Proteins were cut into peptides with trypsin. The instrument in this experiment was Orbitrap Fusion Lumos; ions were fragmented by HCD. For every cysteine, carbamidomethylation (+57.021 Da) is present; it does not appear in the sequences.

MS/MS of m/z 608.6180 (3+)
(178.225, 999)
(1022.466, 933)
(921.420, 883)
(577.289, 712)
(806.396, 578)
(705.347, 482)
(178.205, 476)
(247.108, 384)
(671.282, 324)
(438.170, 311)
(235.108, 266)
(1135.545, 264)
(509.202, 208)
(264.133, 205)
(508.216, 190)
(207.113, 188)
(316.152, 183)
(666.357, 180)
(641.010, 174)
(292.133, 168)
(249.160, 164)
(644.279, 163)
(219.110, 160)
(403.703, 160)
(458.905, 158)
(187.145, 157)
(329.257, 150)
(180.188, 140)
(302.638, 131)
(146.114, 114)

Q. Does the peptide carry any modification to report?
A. Yes. On the peptide: a diglycine remnant of ubiquitin on K12.

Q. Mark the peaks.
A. y3 = 577.289 | y4 = 705.347 | y5 = 806.396 | y5(2+) = 403.703 | y6 = 921.420 | y7 = 1022.466 | y8 = 1135.545 | b2 = 292.133 | b3-17 = 438.170 | b4-18 = 508.216 | b4-17 = 509.202 | b5-18 = 671.282 | a2 = 264.133 | internal-YA-28 = 207.113 | internal-YA = 235.108

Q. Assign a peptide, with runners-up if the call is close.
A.
1. QYYAYLTDTQCK(gg)R [99%]

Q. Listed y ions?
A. y3, y4, y5, y6, y7 and y8.